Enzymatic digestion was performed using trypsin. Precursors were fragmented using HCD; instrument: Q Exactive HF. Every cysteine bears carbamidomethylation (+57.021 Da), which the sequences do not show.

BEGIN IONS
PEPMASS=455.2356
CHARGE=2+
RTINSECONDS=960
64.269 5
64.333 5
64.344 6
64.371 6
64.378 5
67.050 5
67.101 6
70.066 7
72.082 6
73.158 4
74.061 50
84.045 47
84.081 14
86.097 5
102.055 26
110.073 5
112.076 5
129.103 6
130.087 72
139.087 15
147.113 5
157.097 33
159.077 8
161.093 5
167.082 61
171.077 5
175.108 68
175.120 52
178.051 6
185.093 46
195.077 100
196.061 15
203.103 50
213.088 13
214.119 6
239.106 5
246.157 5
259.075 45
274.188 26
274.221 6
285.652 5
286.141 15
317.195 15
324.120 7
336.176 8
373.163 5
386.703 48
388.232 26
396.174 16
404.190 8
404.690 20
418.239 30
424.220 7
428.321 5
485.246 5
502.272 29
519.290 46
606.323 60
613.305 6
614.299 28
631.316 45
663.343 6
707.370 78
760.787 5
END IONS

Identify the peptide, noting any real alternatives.
* TTTSTTAAR | almost certain, 99%

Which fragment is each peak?
707.370 [y7], 175.108 [a2], 606.323 [y6], 175.120 [y1], 74.061 [a1], 203.103 [b2], 185.093 [b2-H2O], 519.290 [y5], 418.239 [y4], 286.141 [b3-H2O], 317.195 [y3], 246.157 [y2]

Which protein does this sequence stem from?
Protein transport protein Sec61 subunit beta (Sec61beta, Q7JZN0), residues 39 to 47.

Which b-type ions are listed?
b2.